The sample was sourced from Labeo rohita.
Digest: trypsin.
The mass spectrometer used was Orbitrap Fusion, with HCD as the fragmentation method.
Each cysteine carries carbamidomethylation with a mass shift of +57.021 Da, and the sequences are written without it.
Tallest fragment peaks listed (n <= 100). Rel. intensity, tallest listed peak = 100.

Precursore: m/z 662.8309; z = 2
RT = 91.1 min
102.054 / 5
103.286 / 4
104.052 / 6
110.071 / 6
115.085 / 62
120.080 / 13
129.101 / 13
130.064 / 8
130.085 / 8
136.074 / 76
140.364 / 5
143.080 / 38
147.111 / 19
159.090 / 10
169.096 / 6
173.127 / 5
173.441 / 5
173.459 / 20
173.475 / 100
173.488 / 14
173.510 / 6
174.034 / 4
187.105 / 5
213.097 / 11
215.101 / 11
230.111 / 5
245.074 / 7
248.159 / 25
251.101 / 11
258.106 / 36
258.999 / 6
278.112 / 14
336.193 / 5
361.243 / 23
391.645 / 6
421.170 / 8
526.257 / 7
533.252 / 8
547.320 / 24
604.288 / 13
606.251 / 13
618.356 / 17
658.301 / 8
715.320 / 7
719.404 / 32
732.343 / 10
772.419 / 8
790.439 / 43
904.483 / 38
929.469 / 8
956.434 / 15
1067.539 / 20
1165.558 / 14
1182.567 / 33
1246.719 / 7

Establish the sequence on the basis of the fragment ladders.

Precursor m/z = 662.8309, charge = 2+, neutral mass = 1323.647 Da.

y series, read from the C-terminus, starting from water plus a proton (19.018):
y1 147.111: +128.093 = K
y2 248.159: +101.048 = T
y3 361.243: +113.084 = L/I
y4 547.320: +186.077 = W
y5 618.356: +71.036 = A
y6 719.404: +101.048 = T
y7 790.439: +71.035 = A
y8 904.483: +114.044 = N
y9 1067.539: +163.056 = Y
y10 1182.567: +115.028 = D
Mass difference, last y ion to MH+: 142.09 = maybe A + A

Reading from the N-terminal end, the b series starts at a proton (1.007):
b? 143.080: +142.073 = maybe A + A
b? 258.106: +115.026 = D
b? 421.170: +163.064 = Y
b? 606.251: +185.081 = tentatively A + N, or G + Q, order unknown

What the steps support is (142.073 Da)DYNATAWLTK; they leave the rest open. Read L as L or I.

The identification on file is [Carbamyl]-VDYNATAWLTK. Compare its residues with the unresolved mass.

[Carbamyl]-V weighs 142.074, for the gap of 142.073.
The peptide's calculated mass is 1323.646 Da.

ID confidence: good
Fragment annotation: [(115.09, "a1"), (129.10, "y1-H2O"), (130.09, "y1-NH3"), (136.07, "Imm-Y"), (143.08, "b1"), (147.11, "y1"), (159.09, "Imm-W"), (230.11, "a2"), (248.16, "y2"), (258.11, "b2"), (278.11, "int(YN)"), (361.24, "y3"), (421.17, "b3"), (547.32, "y4"), (606.25, "b5"), (618.36, "y5"), (719.40, "y6"), (790.44, "y7"), (904.48, "y8"), (1067.54, "y9"), (1182.57, "y10")]